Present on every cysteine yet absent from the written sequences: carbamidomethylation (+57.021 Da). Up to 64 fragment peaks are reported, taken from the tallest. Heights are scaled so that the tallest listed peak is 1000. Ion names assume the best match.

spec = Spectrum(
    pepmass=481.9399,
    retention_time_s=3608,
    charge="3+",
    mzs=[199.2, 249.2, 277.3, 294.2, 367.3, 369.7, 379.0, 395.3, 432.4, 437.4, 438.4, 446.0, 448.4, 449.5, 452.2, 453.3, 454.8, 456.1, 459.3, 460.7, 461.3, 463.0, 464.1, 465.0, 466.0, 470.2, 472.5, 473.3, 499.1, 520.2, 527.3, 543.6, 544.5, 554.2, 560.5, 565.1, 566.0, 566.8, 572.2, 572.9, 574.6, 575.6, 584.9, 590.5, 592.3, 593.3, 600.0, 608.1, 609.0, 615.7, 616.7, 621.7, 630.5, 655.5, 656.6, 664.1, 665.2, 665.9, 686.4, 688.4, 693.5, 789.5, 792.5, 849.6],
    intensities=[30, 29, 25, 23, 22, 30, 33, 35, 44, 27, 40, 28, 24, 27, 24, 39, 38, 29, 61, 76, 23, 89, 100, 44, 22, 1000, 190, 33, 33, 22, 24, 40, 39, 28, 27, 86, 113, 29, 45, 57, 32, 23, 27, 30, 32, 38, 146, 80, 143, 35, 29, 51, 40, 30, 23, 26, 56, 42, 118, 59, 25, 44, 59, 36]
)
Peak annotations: y6 at 688.4 | y7 at 789.5 | y11 2+ at 609.0 | b5 at 527.3 | b6 at 655.5 | y11-H2O 2+ at 600.0 | b9-H2O 2+ at 463.0
Peptide call: VKIDAQTGEILEK 0.95
Mods: none | Monoisotopic mass: 1442.7981 Da | Share of listed intensity explained: 14% | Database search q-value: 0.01 | Protein match: Neutral metalloproteinase (aur, A0A0H3KFC0) | Residues: 190-202 | Protein's organism: Staphylococcus aureus | Measured neutral mass: 1442.798 Da

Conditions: The sample under study is from Staphylococcus aureus subsp. aureus str. Newman. The digest was prepared with trypsin. Spectra were acquired by CID fragmentation. Fragment masses are of low resolution, good to about 0.5 m/z.